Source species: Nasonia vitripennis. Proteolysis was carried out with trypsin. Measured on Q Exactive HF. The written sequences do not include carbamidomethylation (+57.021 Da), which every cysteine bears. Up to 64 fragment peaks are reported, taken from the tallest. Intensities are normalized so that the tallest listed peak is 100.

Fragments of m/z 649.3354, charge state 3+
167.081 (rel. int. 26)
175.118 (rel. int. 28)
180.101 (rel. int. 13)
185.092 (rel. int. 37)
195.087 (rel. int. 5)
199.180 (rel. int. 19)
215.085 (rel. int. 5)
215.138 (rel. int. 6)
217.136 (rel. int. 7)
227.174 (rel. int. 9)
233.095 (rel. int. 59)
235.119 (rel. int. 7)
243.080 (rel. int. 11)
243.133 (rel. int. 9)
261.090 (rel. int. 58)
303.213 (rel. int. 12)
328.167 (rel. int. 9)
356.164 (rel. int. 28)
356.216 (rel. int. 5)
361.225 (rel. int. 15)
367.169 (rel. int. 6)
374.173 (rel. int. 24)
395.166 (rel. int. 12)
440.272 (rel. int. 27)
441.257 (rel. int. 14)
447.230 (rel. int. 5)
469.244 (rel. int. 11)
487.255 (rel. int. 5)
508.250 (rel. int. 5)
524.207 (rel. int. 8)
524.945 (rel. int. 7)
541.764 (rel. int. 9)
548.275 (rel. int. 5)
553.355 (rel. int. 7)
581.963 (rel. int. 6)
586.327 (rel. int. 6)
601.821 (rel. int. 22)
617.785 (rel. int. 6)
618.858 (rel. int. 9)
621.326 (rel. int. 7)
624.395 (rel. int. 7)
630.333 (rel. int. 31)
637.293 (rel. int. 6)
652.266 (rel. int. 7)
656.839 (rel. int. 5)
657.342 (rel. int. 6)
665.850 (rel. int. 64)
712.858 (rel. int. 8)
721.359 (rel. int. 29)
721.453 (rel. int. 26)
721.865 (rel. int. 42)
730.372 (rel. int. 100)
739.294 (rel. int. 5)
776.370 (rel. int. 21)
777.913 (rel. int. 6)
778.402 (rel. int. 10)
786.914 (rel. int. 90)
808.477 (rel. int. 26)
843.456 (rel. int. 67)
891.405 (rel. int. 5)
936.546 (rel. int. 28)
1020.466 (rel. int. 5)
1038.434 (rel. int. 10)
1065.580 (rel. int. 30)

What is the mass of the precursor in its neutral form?
M = (m/z − 1.00728) × 3 = 1944.984 Da.

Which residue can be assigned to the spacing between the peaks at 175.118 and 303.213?
Spacing 128.095 -> lysine (K), residue mass 128.095.

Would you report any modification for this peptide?
No.

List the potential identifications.
EMLIEAGHEQSPAIHKR, probability 99%

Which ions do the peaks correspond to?
167.081 (internal SP-H2O) | 175.118 (y1) | 185.092 (internal SP) | 195.087 (internal GH) | 199.180 (internal LI-CO) | 215.138 (internal IE-CO) | 227.174 (internal LI) | 233.095 (a2) | 243.080 (b2-H2O) | 243.133 (internal IE) | 261.090 (b2) | 303.213 (y2) | 356.164 (b3-H2O) | 356.216 (internal LIE) | 361.225 (y6 2+) | 374.173 (b3) | 395.166 (internal HEQ) | 440.272 (y3) | 469.244 (b4-H2O) | 487.255 (b4) | 524.945 (y14 3+) | 553.355 (y4) | 601.821 (y10 2+) | 621.326 (y11-H2O 2+) | 624.395 (y5) | 630.333 (y11 2+) | 656.839 (y12-H2O 2+) | 657.342 (y12-NH3 2+) | 665.850 (y12 2+) | 721.359 (y13-H2O 2+) | 721.865 (y13-NH3 2+) | 730.372 (y13 2+) | 777.913 (y14-H2O 2+) | 778.402 (y14-NH3 2+) | 786.914 (y14 2+) | 808.477 (y7) | 843.456 (y15 2+) | 1065.580 (y9)
Further peaks fit a co-eluting peptide: LM[+15.9949]M[+15.9949]DPMTGTNR (2+), giving 447.230 (y4) | 548.275 (y5) | 776.370 (y7) | 1038.434 (y9)